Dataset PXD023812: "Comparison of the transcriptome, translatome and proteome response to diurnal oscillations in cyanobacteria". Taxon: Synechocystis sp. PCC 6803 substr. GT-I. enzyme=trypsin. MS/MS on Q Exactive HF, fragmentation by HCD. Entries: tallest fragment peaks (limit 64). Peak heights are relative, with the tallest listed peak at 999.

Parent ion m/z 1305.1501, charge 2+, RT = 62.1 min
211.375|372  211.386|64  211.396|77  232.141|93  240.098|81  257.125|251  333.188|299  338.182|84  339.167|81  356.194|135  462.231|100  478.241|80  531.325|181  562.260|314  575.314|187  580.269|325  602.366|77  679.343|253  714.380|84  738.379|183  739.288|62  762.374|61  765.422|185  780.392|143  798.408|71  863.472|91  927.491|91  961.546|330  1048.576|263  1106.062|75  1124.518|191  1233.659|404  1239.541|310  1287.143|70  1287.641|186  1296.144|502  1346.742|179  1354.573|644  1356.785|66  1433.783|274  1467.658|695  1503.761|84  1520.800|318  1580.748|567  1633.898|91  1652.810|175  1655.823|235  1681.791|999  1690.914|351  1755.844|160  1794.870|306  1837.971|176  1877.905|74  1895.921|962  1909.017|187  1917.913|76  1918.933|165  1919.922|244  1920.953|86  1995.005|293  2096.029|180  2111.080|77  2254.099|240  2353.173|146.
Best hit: QQVGTTVTLTLLDDEQEYLETGR (0.99)
Modifications: none
Intensity explained: 54%
Cleavages seen: 17 of 22
Taxon: Synechocystis sp.
Precursor neutral mass: 2608.286 Da
Peak identities:
| m/z | ion |
|---|---|
| 232.141 | y2 |
| 240.098 | b2-NH3 |
| 257.125 | b2 |
| 333.188 | y3 |
| 338.182 | b3-H2O |
| 339.167 | b3-NH3 |
| 356.194 | b3 |
| 462.231 | y4 |
| 575.314 | y5 |
| 714.380 | b7 |
| 738.379 | y6 |
| 798.408 | b8-NH3 |
| 1124.518 | y9 |
| 1239.541 | y10 |
| 1296.144 | parent-H2O(2+) |
| 1354.573 | y11 |
| 1467.658 | y12 |
| 1580.748 | y13 |
| 1681.791 | y14 |
| 1794.870 | y15 |
| 1877.905 | y16-H2O |
| 1895.921 | y16 |
| 1995.005 | y17 |
| 2096.029 | y18 |
| 2254.099 | y20 |
| 2353.173 | y21 |